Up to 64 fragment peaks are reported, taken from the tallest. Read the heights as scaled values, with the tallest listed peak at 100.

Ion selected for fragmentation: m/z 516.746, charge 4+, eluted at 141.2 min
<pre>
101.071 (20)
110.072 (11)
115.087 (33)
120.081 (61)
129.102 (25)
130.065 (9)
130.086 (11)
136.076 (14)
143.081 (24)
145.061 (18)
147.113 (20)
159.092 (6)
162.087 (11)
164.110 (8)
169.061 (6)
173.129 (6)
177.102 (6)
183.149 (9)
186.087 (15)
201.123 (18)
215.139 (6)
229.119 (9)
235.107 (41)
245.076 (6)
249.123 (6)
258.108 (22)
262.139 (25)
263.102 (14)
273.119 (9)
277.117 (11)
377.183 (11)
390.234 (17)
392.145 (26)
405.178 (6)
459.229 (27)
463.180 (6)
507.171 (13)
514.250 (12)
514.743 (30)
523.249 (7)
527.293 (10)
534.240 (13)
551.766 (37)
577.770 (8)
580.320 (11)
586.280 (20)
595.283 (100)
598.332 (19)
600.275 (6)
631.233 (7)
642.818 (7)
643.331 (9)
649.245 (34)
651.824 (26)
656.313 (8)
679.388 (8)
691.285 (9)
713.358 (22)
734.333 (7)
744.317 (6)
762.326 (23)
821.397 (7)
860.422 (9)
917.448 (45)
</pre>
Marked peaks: 147.113 = y1, 262.139 = y2, 390.234 = y3, 527.293 = y4, 598.332 = y5, 713.358 = y6, 860.422 = y7, 917.448 = y8, 459.229 = y8^2, 551.766 = y10^2, 595.283 = y11^2, 651.824 = y12^2, 143.081 = b2, 258.108 = b3, 405.178 = b4, 649.245 = b6, 762.326 = b7, 129.102 = y1-H2O, 130.086 = y1-NH3, 580.320 = y5-H2O, 514.250 = y9-H2O^2, 514.743 = y9-NH3^2, 586.280 = y11-H2O^2, 642.818 = y12-H2O^2, 821.397 = y15-H2O^2, 631.233 = b6-H2O, 744.317 = b7-H2O, 115.087 = a2, 377.183 = a4, 734.333 = a7, 145.061 = internal SG, 173.129 = internal LS-CO, 186.087 = internal GQ, 201.123 = internal LS, 229.119 = internal DL, 235.107 = internal DF-CO, 245.076 = internal ED, 249.123 = internal FE-CO, 263.102 = internal DF, 273.119 = internal SGQ, 277.117 = internal FE, 392.145 = internal DFE, 463.180 = internal ADFE, 507.171 = internal DFED, 101.071 = immonium Q, 110.072 = immonium H, 120.081 = immonium F
Likeliest peptide: AADFEDLLSGQGFN[+0.9840]AHKDK
Confidence: confident, 99%
Modifications: deamidation on N14; Calculated mass: 2062.9596 Da; Bonds covered: 15 of 18; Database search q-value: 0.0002; Stretches of unproven order: E5-D6, G10-Q11

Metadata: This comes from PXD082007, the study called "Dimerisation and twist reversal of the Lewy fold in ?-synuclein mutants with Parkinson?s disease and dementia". Species: Homo sapiens. The sample: material: brain; extract: sarkosyl-insoluble fraction; method: label-free LC-MS/MS, Q Exactive Plus. Digestion protease: trypsin. Acquired with HCD fragmentation.